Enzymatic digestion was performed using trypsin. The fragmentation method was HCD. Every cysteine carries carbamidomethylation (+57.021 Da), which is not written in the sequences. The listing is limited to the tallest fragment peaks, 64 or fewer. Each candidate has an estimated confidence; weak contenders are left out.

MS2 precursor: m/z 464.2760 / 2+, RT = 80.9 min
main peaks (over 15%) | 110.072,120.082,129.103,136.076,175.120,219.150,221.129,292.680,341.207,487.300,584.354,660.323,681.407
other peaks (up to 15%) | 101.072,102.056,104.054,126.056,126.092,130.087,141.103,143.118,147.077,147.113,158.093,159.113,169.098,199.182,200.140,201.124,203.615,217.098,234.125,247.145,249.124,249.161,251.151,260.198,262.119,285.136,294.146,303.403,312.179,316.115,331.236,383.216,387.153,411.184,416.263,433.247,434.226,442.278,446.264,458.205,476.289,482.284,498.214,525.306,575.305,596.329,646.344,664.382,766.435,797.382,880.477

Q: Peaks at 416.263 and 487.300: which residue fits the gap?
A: Spacing 71.037 -> alanine (A), residue mass 71.037.

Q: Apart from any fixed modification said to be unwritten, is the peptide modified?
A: No reportable modification.

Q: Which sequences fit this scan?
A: FVPPALQR
Confidence: 0.99

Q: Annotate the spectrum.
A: 341.21 [y6++] | 584.35 [y5+] | 681.41 [y6+] | 120.08 [imm F] | 219.15 [a2+] | 292.68 [y5++] | 175.12 [y1+] | 487.30 [y4+] | 247.15 [b2+] | 416.26 [y3+] | 664.38 [y6-NH3+] | 141.10 [PA-CO internal] | 101.07 [imm Q] | 169.10 [PA internal] | 158.09 [y1-NH3+]

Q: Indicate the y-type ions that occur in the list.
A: y1, y3, y4, y5 and y6.

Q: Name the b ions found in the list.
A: b2.

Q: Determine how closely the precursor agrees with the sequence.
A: Compared with the calculated m/z (464.2742), the error amounts to +3.9 ppm.

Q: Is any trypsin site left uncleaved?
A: Count: 0.